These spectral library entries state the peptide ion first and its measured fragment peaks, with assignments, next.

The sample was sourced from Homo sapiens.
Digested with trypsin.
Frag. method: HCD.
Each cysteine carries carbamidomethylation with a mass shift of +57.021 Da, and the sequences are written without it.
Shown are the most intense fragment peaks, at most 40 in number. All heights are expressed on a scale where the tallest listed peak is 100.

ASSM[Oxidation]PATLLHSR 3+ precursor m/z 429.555
110.072 / 7 = imm H | 113.071 / 15 | 131.081 / 19 = a2 | 136.039 / 9 | 141.102 / 17 = internal-PA-CO |
143.081 / 10 | 153.066 / 7 | 154.050 / 25 | 159.076 / 15 = b2 | 169.097 / 18 = internal-PA |
175.119 / 9 = y1 | 200.037 / 13 | 200.108 / 12 = y3²⁺ | 208.953 / 8 | 210.087 / 8 |
218.048 / 6 | 228.098 / 14 = b3-H2O | 235.074 / 17 = internal-SM[Oxidation] | 252.133 / 7 = internal-PAT-H2O | 262.151 / 19 = y2 |
270.145 / 13 = internal-PAT | 298.844 / 7 | 314.080 / 7 | 354.710 / 8 = y6-H2O²⁺ | 359.028 / 26 |
363.716 / 11 = y6²⁺ | 375.130 / 6 = b4-H2O | 383.229 / 6 = internal-PATL | 390.228 / 5 = y7-H2O²⁺ | 399.207 / 46 = y3 |
408.223 / 7 = precursor-CH4SO³⁺ | 438.755 / 24 = y8-H2O²⁺ | 447.761 / 100 = y8²⁺ | 489.279 / 12 = y9-CH4SO²⁺ | 512.294 / 45 = y4 |
521.278 / 7 = y9²⁺ | 625.377 / 29 = y5 | 726.425 / 62 = y6 | 797.463 / 30 = y7 | 894.515 / 72 = y8
Assignment confidence: 99%